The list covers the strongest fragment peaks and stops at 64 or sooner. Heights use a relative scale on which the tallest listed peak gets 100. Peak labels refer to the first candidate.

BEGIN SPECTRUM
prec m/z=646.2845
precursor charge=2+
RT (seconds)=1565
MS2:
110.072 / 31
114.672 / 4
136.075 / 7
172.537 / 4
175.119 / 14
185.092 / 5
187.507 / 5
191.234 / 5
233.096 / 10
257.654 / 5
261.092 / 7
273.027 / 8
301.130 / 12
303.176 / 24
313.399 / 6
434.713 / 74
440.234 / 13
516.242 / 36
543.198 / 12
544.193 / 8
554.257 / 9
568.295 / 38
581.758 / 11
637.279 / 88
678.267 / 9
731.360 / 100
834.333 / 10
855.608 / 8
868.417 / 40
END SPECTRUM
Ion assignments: y1 = 175.119 | y2 = 303.176 | y3 = 440.234 | y4 = 568.295 | y5 = 731.360 | y6 = 868.417 | y6^2+ = 434.713 | y7^2+ = 516.242 | y8^2+ = 581.758 | b2 = 261.092 | b4-H2O = 543.198 | b6-H2O = 834.333 | a2 = 233.096 | precursor-H2O^2+ = 637.279 | int(YH) = 301.130 | imm(H) = 110.072 | imm(Y) = 136.075
Sequence: EMYHYQHQR, confident, 99%
Chemical formula: C56H78N18O16S
Bond coverage: 8 of 8
Protein match: Neural proliferation differentiation and control protein 1 (NPDC1, Q9NQX5)
Location: 247-255
Residues whose order the peaks leave open: none

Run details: Organism(s): Homo sapiens. The fragments were produced by HCD.